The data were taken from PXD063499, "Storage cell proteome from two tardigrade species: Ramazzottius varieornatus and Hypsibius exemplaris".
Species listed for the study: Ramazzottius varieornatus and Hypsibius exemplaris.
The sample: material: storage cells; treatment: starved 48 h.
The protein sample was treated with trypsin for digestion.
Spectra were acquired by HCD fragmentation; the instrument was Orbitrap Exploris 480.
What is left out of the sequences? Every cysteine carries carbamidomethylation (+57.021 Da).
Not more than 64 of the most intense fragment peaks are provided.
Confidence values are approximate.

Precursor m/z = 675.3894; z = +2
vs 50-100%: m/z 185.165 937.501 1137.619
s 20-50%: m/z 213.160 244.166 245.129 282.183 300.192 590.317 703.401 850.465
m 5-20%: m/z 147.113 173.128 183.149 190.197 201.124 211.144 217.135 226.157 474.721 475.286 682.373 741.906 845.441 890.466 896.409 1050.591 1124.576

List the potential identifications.
VLSLSFIDQVTK
Assignment confidence: 99%
Alternatives: none found

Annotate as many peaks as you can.
| m/z | ion |
|---|---|
| 147.11 | y1 |
| 173.13 | LS-CO internal |
| 185.17 | a2 |
| 201.12 | LS internal |
| 213.16 | b2 |
| 282.18 | b3-H2O |
| 300.19 | b3 |
| 475.29 | y4 |
| 590.32 | y5 |
| 703.40 | y6 |
| 850.47 | y7 |
| 937.50 | y8 |
| 1050.59 | y9 |
| 1137.62 | y10 |

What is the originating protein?
Aromatic amino acid beta-eliminating lyase/threonine aldolase domain-containing protein (RvY_04866-1, A0A1D1UT23, Ramazzottius varieornatus), residues 205 to 216.

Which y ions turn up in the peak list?
y1, y4, y5, y6, y7, y8, y9 and y10.

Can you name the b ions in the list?
b2 and b3.

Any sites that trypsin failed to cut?
No missed cleavages.